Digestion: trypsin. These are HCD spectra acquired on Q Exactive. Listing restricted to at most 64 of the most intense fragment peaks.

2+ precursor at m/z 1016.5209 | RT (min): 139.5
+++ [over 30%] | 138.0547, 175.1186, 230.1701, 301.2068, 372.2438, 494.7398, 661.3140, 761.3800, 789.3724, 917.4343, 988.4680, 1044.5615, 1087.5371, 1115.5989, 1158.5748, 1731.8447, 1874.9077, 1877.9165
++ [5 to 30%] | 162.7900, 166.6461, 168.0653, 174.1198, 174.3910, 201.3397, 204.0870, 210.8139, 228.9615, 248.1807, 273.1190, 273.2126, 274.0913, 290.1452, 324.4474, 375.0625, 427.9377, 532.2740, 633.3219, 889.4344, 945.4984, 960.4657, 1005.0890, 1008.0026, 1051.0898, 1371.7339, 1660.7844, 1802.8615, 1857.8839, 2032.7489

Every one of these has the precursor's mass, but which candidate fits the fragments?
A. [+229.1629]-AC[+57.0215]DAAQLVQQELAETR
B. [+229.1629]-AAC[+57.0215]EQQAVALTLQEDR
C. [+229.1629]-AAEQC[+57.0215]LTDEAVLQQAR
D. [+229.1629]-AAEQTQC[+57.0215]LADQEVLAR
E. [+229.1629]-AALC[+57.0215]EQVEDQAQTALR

B, i.e. [+229.1629]-AAC[+57.0215]EQQAVALTLQEDR.

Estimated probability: 99%
Fragment ions:
175.1186: y1
230.1701: cleaved tag
988.4680: b7
301.2068: b1
917.4343: b6
372.2438: b2
1087.5371: b8
1115.5989: y10
1158.5748: b9
789.3724: b5
661.3140: b4
761.3800: y6
1044.5615: y9
1731.8447: y15
1008.0026: precursor-NH3 2+
273.2126: a1
889.4344: a6
945.4984: y8
1660.7844: y14
1371.7339: y12
532.2740: b3
633.3219: a4
290.1452: y2
273.1190: y2-NH3